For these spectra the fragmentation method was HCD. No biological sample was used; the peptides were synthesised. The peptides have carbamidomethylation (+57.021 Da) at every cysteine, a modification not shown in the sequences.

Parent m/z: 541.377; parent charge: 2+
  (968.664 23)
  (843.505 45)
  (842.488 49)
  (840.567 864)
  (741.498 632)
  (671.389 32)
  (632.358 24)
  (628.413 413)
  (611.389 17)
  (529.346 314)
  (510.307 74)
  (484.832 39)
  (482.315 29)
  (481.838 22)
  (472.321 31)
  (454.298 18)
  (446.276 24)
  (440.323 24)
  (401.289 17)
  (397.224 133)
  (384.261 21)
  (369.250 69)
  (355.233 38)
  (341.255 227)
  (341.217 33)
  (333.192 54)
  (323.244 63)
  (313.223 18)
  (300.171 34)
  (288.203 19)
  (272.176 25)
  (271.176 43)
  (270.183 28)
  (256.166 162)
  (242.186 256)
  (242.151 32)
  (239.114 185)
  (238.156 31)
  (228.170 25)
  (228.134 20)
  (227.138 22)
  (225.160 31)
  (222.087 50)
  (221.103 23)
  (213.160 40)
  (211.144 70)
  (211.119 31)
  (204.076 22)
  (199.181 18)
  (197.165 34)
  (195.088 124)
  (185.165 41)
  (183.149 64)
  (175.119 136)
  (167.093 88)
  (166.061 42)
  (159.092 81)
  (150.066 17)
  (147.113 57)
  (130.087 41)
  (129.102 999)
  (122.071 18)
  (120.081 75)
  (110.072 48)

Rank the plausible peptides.
  LKVIVGALLR (99%)

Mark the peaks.
mz,ion
840.57,y8
741.50,y7
628.41,y6
529.35,y5
242.19,b2
341.26,b3
175.12,y1
369.25,int(VIVG)
323.24,b3-H2O
271.18,y2-NH3
185.17,int(VI-CO)
213.16,int(VI)
484.83,y9^2
355.23,int(GALL)
341.22,int(IVGA)
242.15,int(GAL)
472.32,y4
225.16,b2-NH3
270.18,int(IVG)
228.17,int(KV)
440.32,int(KVIV)
968.66,y9
384.26,y3-NH3
228.13,int(VGA)
288.20,y2
611.39,y6-NH3
401.29,y3

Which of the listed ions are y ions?
y1, y2, y3, y4, y5, y6, y7, y8 and y9.

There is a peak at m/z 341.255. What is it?
The identity of the m/z 341.255 peak is b3: the first 3 residues (LKV), charge 1+.

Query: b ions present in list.
b2 and b3.